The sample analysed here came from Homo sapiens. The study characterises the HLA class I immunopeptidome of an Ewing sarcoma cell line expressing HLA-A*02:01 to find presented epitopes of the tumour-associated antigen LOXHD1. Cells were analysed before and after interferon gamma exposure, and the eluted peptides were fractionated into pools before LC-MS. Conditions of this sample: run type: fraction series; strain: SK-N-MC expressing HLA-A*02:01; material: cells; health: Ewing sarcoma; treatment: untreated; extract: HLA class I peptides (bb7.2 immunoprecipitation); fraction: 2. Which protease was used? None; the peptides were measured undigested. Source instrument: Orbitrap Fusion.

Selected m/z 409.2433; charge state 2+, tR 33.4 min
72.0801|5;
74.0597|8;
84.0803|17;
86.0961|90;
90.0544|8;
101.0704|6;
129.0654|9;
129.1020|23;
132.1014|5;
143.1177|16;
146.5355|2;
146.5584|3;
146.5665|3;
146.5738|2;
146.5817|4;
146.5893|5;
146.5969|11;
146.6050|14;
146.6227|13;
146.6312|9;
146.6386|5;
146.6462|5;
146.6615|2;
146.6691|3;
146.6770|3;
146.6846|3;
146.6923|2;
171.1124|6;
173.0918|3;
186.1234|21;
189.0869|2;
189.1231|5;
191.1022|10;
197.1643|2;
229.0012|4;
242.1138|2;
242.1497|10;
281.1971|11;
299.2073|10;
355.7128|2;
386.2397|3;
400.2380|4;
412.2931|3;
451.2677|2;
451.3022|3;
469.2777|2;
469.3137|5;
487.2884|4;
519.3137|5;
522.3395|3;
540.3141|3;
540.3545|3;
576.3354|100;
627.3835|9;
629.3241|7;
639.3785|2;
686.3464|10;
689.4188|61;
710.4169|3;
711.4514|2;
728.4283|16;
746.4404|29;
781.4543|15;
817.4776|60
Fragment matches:
90.0544  y1 +A
191.1022  y2 +T
519.3137  y5 +KLS
576.3354  y6 +G
689.4188  y7 +I
746.4404  y8 +G
129.0654  b2 +AG
242.1497  b3 +I
540.3545  b6 +GKL
627.3835  b7 +S
728.4283  b8 +T
173.0918  y2-H2O
522.3395  b6-H2O
710.4169  b8-H2O
355.7128  b8-H2O++
101.0704  a2
400.2380  parent-H2O++
817.4776  parent
143.1177  int(GI-CO)
171.1124  int(GI)
186.1234  int(GK)
189.0869  int(ST)
299.2073  int(IGK)
386.2397  int(GKLS)
412.2931  int(IGKL)
74.0597  imm T
84.0803  imm K-NH3
86.0961  imm L/I
Shortlist: {"AGIGKLSTA": "99%"}
Chemical formula: C35H64N10O12
Matched intensity: 72%
Residues the ladder does not order: K5-L6